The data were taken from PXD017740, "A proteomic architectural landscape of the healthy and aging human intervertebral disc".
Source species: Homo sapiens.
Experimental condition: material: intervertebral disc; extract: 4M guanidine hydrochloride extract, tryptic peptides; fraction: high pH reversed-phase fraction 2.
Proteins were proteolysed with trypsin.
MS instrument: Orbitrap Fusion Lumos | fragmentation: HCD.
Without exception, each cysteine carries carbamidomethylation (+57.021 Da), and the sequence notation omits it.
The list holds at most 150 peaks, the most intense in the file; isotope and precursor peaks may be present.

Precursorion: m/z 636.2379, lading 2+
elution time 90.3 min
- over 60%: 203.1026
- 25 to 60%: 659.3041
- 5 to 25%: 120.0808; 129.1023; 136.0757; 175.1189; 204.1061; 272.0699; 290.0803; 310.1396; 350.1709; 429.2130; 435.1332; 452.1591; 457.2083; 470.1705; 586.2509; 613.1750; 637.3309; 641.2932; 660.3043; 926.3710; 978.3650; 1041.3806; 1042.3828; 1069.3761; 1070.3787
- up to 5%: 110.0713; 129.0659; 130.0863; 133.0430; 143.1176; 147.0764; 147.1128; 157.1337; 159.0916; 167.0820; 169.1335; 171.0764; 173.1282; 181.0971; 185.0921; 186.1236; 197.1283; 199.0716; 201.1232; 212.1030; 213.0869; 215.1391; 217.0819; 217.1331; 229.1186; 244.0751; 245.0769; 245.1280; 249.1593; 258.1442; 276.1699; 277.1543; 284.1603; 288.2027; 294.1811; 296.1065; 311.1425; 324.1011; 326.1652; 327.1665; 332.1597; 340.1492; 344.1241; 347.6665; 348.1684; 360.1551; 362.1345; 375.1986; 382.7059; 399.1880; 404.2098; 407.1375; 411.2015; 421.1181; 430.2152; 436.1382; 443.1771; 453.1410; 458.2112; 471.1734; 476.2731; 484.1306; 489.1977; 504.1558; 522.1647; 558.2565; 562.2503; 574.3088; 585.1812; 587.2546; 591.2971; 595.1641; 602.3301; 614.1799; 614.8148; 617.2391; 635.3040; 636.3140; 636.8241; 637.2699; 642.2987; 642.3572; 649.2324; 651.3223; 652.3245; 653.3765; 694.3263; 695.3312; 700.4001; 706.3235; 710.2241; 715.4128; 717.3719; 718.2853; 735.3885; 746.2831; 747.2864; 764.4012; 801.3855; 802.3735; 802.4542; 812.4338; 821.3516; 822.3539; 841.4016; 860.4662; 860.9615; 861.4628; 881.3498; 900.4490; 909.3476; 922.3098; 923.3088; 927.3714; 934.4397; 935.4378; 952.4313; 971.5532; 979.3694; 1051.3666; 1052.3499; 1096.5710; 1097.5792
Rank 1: ECYCPPDFPS (99%)
PTMs: only the fixed ones | Bonds covered: 6 of 9 | Taxon: Homo sapiens | Neutral mass: 1270.461 Da
Peak assignments: 120.0808 = immonium F | 133.0430 = immonium C(cam) | 136.0757 = immonium Y | 185.0921 = y2-H2O | 203.1026 = y2 | 204.1061 = y2 iso1 | 213.0869 = PD internal | 217.1331 = FP-CO internal | 245.1280 = FP internal | 272.0699 = b2-H2O | 290.0803 = b2 | 296.1065 = CY-CO internal | 310.1396 = PPD internal | 311.1425 = PPD internal iso1 | 324.1011 = CY internal | 332.1597 = y3-H2O | 350.1709 = y3 | 360.1551 = PDF internal | 435.1332 = b3-H2O | 436.1382 = b3-H2O iso1 | 453.1410 = b3 | 457.2083 = PPDF internal | 458.2112 = PPDF internal iso1 | 470.1705 = CPPD internal | 471.1734 = CPPD internal iso1 | 484.1306 = CYC internal | 562.2503 = y5 | 585.1812 = a4 | 595.1641 = b4-H2O | 613.1750 = b4 | 614.1799 = b4 iso1 | 641.2932 = y6-H2O | 642.2987 = y6-H2O iso1 | 659.3041 = y6 | 660.3043 = y6 iso1 | 710.2241 = b5 | 922.3098 = b7 | 923.3088 = b7 iso1 | 1041.3806 = a8 | 1042.3828 = a8 iso1 | 1051.3666 = b8-H2O | 1069.3761 = b8 | 1070.3787 = b8 iso1